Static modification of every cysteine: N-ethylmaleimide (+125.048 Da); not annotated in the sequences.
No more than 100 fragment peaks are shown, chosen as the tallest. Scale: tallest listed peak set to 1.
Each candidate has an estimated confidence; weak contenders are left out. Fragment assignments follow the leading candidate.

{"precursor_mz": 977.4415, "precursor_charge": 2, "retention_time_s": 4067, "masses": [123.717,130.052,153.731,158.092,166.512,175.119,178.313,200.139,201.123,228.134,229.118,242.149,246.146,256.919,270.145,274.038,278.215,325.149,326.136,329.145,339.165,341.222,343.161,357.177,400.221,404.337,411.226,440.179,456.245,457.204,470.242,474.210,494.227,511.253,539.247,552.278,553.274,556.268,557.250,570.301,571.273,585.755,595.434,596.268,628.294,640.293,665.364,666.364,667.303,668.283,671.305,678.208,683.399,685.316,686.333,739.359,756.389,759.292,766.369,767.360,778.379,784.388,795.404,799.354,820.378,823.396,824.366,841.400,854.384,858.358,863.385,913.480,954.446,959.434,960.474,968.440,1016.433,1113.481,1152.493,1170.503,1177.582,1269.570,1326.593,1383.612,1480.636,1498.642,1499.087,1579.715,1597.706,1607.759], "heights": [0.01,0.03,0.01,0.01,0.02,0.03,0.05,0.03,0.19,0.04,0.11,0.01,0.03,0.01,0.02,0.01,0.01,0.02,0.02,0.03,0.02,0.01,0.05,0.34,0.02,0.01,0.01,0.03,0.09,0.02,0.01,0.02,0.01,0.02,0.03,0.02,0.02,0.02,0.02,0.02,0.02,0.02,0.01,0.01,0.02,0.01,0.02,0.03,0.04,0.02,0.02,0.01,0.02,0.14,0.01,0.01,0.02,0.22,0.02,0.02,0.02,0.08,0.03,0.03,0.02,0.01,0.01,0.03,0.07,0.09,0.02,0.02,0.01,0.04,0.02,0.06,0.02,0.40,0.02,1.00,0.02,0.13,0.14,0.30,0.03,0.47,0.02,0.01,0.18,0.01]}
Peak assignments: 175.119 y1+ +R, 474.210 y3+ +CA, 759.292 y5+ +GC, 858.358 y6+ +V, 1016.433 y8+ +GT, 1113.481 y9+ +P, 557.250 y9++, 1170.503 y10+ +G, 585.755 y10++, 1269.570 y11+ +V, 1326.593 y12+ +G, 1383.612 y13+ +G, 1498.642 y14+ +D, 1597.706 y15+ +V, 799.354 y15++, 863.385 y16++ +Q, 229.118 b2+ +DI, 357.177 b3+ +Q, 456.245 b4+ +V, 571.273 b5+ +D, 628.294 b6+ +G, 685.316 b7+ +G, 784.388 b8+ +V, 841.400 b9+ +G, 158.092 y1-NH3+, 1152.493 y10-H2O+, 1480.636 y14-H2O+, 854.384 y16-H2O++, 339.165 b3-H2O+, 667.303 b7-H2O+, 668.283 b7-NH3+, 766.369 b8-H2O+, 767.360 b8-NH3+, 823.396 b9-H2O+, 1177.582 b13-H2O+, 201.123 a2+, 756.389 a8+, 968.440 p-H2O++, 200.139 QV-CO internal, 228.134 QV internal, 242.149 IQ internal, 329.145 VDGG internal, 343.161 QVD internal
Suggested sequence: DIQVDGGVGPGTVGCCAR
Estimated probability: 0.99
PTMs: only the fixed ones | Chemical formula: C80H128N24O29S2 | Error: -1.8 ppm | Matched intensity: 84% | Cleavages seen: 13 of 17 | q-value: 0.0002

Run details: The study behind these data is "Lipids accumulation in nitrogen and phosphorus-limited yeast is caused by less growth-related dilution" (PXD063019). The study covers Yarrowia lipolytica and Rhodotorula toruloides. The sample: strain: IFO0880; material: cells; method: label-free data-dependent acquisition, Orbitrap Fusion Lumos. Enzymatic digestion was performed using trypsin. The data were collected using HCD fragmentation.